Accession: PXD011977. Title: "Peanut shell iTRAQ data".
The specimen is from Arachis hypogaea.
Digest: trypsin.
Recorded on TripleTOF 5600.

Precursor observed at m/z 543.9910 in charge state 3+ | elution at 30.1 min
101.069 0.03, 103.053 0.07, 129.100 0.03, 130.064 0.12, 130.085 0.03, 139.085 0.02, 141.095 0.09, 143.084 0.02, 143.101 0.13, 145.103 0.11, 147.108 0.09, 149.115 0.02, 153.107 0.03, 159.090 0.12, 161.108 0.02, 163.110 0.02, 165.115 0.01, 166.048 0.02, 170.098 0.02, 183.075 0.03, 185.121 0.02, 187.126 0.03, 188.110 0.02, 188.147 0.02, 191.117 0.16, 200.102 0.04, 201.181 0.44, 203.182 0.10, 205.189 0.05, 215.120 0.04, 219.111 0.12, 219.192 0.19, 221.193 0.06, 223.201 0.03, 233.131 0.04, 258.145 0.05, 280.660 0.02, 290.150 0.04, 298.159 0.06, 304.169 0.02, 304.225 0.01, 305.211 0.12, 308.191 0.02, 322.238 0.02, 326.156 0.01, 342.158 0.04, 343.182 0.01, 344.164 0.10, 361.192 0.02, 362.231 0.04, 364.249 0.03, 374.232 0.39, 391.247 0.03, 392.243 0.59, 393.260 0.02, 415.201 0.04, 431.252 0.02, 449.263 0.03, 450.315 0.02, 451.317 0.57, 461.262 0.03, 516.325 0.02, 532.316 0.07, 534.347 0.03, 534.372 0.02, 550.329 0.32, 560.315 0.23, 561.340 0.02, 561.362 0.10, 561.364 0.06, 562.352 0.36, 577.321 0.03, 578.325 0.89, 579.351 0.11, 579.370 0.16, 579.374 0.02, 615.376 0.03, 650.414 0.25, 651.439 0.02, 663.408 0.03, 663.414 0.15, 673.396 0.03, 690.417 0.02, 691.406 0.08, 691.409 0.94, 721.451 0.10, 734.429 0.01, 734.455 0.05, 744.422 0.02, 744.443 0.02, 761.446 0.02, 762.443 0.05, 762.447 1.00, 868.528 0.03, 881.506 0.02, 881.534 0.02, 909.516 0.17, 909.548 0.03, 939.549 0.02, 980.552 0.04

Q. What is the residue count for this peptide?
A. A total of 9 residues.

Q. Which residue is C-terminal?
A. Lysine [K].

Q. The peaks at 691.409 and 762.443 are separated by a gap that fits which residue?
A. Peak-to-peak difference 71.034; matches alanine (A), residue mass 71.037.

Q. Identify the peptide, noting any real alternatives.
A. (itraq8)-SWLAFAAQK(itraq8) [confident, 99%]

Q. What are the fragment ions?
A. 159.090 [immonium W], 191.117 [int(AF-CO)], 200.102 [int(AQ)], 219.111 [int(AF)], 290.150 [int(AFA)], 305.211 [intact tag], 364.249 [a1], 392.243 [b1], 451.317 [y1], 550.329 [a2], 560.315 [b2-H2O], 561.364 [y2-H2O], 562.352 [y2-NH3], 578.325 [b2], 579.374 [y2], 650.414 [y3], 663.414 [a3], 673.396 [b3-H2O], 691.409 [b3], 721.451 [y4], 734.455 [a4], 744.443 [b4-H2O], 762.443 [b4], 868.528 [y5], 909.516 [b5], 939.549 [y6], 980.552 [b6]

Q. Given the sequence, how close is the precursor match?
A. Calculated m/z: 543.9906; error: +0.7 ppm.